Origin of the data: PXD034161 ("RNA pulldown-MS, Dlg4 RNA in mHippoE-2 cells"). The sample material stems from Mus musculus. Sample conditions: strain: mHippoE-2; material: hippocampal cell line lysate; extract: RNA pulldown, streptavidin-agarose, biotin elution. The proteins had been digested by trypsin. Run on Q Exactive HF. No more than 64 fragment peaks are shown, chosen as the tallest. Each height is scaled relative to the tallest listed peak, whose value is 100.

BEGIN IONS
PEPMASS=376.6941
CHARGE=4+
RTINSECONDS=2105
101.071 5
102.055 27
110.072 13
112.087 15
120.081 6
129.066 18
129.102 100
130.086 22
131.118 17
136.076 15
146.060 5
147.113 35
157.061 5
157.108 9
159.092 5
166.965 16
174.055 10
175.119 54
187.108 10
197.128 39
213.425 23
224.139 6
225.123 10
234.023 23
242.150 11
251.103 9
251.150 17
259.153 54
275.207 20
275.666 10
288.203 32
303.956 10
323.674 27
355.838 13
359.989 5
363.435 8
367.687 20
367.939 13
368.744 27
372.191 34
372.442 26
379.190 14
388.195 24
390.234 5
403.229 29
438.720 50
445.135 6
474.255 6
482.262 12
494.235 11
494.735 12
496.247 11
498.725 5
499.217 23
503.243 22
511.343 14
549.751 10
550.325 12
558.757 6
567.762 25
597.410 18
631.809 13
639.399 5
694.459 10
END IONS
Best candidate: QIKEETEEWRR, confident
Modified residues: none; Elemental formula: C64H102N20O22; Mass error: -0.3 ppm; Explained intensity: 40%; Bond coverage: 8 of 10; Order not fixed by the main ion series: Q1-I2, W9-R10
Peak annotations: 101.071: a1+; 102.055: imm(E); 112.087: imm(R-NH3); 157.108: y1-H2O+; 159.092: imm(W); 175.119: y1+; 224.139: b2-H2O+; 225.123: b2-NH3+; 242.150: b2+; 259.153: y3++; 323.674: y4++; 372.191: precursor-H2O++++; 372.442: precursor-H2O++++ 13C; 379.190: y5-H2O++; 388.195: y5++; 438.720: y6++; 482.262: b4-NH3+; 494.235: b8++; 494.735: b8++ 13C; 503.243: y7++; 558.757: y8-H2O++; 567.762: y8++; 631.809: y9++